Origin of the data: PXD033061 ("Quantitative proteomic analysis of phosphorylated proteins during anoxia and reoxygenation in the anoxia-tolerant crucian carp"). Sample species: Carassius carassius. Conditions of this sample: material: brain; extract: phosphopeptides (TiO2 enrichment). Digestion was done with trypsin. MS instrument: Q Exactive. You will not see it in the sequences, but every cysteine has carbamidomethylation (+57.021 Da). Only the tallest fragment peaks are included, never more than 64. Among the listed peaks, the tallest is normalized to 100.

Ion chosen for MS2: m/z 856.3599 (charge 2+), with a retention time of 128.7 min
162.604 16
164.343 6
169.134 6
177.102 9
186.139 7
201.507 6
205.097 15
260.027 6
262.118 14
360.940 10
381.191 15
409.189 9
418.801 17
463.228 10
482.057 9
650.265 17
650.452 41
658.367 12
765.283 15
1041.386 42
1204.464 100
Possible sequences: {"GFGFVYFEDN(+0.98)DSADK": "probable"}
Modifications: deamidation on N10; Chemical formula: C78H102N16O28; Calculated mass: 1710.7049 Da; Mass error: +0.2 ppm; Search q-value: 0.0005; Measured neutral mass: 1710.705 Da; Order taken from the database: G1-F2, F7-E8, N10-K15
Identified fragments: 177.10 (a2); 205.10 (b2); 262.12 (b3); 381.19 (a4); 409.19 (b4); 650.27 (y6); 765.28 (y7); 1041.39 (y9); 1204.46 (y10)